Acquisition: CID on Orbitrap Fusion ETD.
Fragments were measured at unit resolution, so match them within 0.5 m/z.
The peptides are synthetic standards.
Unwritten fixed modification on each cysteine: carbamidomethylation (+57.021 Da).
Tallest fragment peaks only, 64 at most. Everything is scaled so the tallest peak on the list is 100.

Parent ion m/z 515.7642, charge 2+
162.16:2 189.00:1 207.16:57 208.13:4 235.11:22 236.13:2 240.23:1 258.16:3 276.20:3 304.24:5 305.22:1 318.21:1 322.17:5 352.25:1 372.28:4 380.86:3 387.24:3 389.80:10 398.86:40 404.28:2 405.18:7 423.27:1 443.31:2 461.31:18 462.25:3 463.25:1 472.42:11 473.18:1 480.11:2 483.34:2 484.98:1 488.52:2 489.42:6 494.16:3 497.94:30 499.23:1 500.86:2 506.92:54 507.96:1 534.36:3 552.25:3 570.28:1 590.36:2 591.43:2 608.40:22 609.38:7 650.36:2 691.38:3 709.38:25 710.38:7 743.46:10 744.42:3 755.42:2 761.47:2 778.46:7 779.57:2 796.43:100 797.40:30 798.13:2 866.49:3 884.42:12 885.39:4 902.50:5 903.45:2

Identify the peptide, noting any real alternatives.
#1 SFSTFGKEK, probability 0.99

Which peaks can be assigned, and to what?
m/z 207.16: a2
m/z 235.11: b2
m/z 258.16: y2-H2O
m/z 276.20: y2
m/z 304.24: b3-H2O
m/z 322.17: b3
m/z 387.24: y3-NH3
m/z 389.80: y7-H2O^2
m/z 398.86: y7^2
m/z 404.28: y3
m/z 405.18: b4-H2O
m/z 443.31: y4-H2O
m/z 461.31: y4
m/z 462.25: y4+i
m/z 472.42: y8^2
m/z 506.92: precursor-H2O^2
m/z 552.25: b5-H2O
m/z 570.28: b5
m/z 608.40: y5
m/z 691.38: y6-H2O
m/z 709.38: y6
m/z 710.38: y6+i
m/z 755.42: b7
m/z 778.46: y7-H2O
m/z 779.57: y7-H2O+i
m/z 796.43: y7
m/z 797.40: y7+i
m/z 866.49: b8-H2O
m/z 884.42: b8
m/z 885.39: b8+i

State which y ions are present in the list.
y2, y3, y4, y5, y6, y7 and y8.

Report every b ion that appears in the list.
b2, b3, b5, b7 and b8.

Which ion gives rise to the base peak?
The peak at m/z 796.43 belongs to y7, i.e. the last 7 residues (STFGKEK), charge 1+.

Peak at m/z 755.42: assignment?
The identity of the m/z 755.42 peak is b7: the first 7 residues (SFSTFGK), charge 1+.